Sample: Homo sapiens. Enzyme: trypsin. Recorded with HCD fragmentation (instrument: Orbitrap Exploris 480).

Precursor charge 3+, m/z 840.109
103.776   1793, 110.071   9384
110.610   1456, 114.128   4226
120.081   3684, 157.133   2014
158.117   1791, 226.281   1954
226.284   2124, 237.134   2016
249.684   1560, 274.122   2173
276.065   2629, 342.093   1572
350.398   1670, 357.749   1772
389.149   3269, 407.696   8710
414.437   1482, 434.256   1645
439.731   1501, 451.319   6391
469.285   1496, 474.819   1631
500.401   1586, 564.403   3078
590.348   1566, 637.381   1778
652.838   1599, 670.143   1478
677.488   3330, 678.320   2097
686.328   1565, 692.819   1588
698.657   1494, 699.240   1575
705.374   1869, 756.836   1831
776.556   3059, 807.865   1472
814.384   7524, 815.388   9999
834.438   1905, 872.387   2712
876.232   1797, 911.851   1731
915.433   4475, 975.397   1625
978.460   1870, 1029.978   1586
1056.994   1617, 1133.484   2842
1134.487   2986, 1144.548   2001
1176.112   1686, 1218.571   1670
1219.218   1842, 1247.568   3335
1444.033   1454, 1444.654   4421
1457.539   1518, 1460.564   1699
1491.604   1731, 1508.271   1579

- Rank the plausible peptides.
  (+304.21)-EVGDY(+79.97)GQLHETEVLLK(+304.21) (99%)

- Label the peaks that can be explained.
  110.07: imm H
451.32: y1
677.49: y3
564.40: y2
776.56: y4
1134.49: b7 isotope
1133.48: b7
834.44: parent-NH3 3+
705.37: b4
756.84: b10 2+
434.26: b1
590.35: b3

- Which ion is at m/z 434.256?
  Ion b1 is the peak at m/z 434.256: the first residue (E), charge 1+.